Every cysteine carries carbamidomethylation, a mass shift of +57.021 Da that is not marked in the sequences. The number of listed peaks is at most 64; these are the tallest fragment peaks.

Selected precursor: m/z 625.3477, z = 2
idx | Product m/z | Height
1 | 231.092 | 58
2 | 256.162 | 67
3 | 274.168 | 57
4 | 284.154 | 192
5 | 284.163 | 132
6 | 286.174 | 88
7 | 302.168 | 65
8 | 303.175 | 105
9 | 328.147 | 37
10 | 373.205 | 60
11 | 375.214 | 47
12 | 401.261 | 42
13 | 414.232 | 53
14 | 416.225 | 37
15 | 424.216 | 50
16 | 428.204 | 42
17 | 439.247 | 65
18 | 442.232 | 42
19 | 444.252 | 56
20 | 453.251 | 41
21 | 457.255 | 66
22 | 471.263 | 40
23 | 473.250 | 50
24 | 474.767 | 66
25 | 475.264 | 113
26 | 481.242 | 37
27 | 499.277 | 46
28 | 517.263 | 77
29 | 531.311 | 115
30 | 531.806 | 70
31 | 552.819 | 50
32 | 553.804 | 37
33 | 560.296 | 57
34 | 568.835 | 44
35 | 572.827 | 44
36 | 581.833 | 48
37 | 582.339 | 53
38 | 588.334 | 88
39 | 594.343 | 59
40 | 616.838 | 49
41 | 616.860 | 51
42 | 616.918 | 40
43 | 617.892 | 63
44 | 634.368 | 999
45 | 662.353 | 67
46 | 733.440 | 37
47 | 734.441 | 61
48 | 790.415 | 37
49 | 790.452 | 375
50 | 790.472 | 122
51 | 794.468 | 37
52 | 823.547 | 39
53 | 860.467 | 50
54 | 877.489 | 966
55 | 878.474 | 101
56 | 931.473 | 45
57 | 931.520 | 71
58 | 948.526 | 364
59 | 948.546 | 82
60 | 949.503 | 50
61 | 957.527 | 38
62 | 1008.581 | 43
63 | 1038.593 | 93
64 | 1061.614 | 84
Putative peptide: STLASGVPSRFK
Posterior probability: 0.99
Monoisotopic mass: 1248.6826 Da | Matched intensity: 58% | Bonds covered: 7 of 11 | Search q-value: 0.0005 | Cleavage: one end was not made by the enzyme | Stretches of unproven order: P8-K12
Fragment ions: y5 = 634.37, y8 = 877.49, y7 = 790.45, y9 = 948.53, b3-H2O = 284.16, y10++ = 531.31, internal TLA = 286.17, y10 = 1061.61, b6 = 517.26, y9++ = 474.77, b3 = 302.17, y8++ = 439.25, b4 = 373.21, y11++ iso1 = 582.34, y8-NH3 = 860.47, precursor-NH3++ = 616.84, y11++ = 581.83, y11-H2O++ = 572.83, b5-H2O = 442.23, y6 = 733.44

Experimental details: Organism: Candidatus Lokiarchaeum ossiferum. Sample details: material: formaldehyde-crosslinked cell lysate; treatment: anti-Lokiactin antibody pull-down; extract: immunoprecipitation, on-bead digest. For digestion, trypsin was used. The mass spectrometer was timsTOF HT.